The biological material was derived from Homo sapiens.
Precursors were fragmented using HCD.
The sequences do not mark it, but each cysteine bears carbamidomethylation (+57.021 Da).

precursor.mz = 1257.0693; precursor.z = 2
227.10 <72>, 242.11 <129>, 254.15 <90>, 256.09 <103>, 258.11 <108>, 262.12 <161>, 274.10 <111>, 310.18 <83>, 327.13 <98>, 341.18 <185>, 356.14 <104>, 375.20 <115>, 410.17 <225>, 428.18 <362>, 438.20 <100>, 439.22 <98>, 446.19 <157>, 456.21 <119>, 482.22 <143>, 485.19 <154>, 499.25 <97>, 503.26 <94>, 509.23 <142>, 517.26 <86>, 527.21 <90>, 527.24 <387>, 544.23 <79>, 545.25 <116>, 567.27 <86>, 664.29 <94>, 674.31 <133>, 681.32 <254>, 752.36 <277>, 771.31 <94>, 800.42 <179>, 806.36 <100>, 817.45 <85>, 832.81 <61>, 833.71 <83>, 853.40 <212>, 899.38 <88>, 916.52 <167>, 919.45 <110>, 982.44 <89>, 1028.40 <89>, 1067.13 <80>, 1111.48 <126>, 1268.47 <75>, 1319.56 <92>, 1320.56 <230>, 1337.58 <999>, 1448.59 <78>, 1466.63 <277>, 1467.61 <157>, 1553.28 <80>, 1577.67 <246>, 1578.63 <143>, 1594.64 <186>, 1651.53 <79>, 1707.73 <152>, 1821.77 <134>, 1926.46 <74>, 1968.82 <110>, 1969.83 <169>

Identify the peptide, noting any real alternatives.
- ADSATVFNIQEPEEETANQEYK | 0.99

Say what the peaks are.
310.18 -> y2 | 439.22 -> y3 | 567.27 -> y4 | 681.32 -> y5 | 752.36 -> y6 | 853.40 -> y7 | 982.44 -> y8 | 1111.48 -> y9 | 1337.58 -> y11 | 1466.63 -> y12 | 274.10 -> b3 | 446.19 -> b5 | 545.25 -> b6 | 806.36 -> b8 | 919.45 -> b9 | 664.29 -> y5-NH3 | 1319.56 -> y11-H2O | 1320.56 -> y11-NH3 | 1577.67 -> y13-NH3 | 256.09 -> b3-H2O | 327.13 -> b4-H2O | 428.18 -> b5-H2O | 527.24 -> b6-H2O | 674.31 -> b7-H2O | 517.26 -> a6 | 227.10 -> int EP | 258.11 -> int QE | 262.12 -> int FN | 356.14 -> int EPE | 375.20 -> int FNI | 485.19 -> int EPEE | 503.26 -> int FNIQ

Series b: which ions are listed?
b3, b5, b6, b8 and b9.